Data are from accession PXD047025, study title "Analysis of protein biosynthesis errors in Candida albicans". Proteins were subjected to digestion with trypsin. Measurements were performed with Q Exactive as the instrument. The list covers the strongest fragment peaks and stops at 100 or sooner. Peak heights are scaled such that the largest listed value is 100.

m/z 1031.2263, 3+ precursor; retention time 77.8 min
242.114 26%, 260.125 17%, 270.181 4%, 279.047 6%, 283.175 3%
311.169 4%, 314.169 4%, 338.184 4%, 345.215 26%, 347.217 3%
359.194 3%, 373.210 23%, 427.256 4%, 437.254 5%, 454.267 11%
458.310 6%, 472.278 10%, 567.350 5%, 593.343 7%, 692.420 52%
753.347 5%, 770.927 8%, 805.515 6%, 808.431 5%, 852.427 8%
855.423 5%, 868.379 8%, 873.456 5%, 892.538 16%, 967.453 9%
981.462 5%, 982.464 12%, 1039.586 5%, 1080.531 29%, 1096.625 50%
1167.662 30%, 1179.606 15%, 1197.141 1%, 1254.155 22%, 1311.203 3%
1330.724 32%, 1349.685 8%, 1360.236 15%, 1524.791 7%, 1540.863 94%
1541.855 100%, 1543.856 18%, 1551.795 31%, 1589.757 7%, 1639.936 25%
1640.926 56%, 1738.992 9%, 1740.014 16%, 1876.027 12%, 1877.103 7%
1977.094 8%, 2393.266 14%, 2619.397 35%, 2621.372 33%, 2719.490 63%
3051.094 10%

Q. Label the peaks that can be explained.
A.
mz,ion
458.310,y4
692.420,y6
805.515,y7
892.538,y8
1039.586,y9
1096.625,y10
1167.662,y11
1330.724,y12
1540.863,y14
770.927,y14(2+)
1639.936,y15
1738.992,y16
1876.027,y17
1977.094,y18
1254.155,y24(2+)
2719.490,y26
1360.236,y26(2+)
260.125,b3
373.210,b4
472.278,b5
1551.795,b16
242.114,b3-H2O
454.267,b5-H2O
567.350,b6-H2O
345.215,a4
270.181,internal GIV
338.184,internal VTH
437.254,internal VTHV
1541.855,y14 M+1

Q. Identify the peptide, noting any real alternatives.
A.
- TTGIVLDSGDGVTHVVPIYAGFSLPHGILR | confident

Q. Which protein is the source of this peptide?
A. Actin (ACT1, P14235), residues 149 to 178; it is shared, with other genes numbering 3.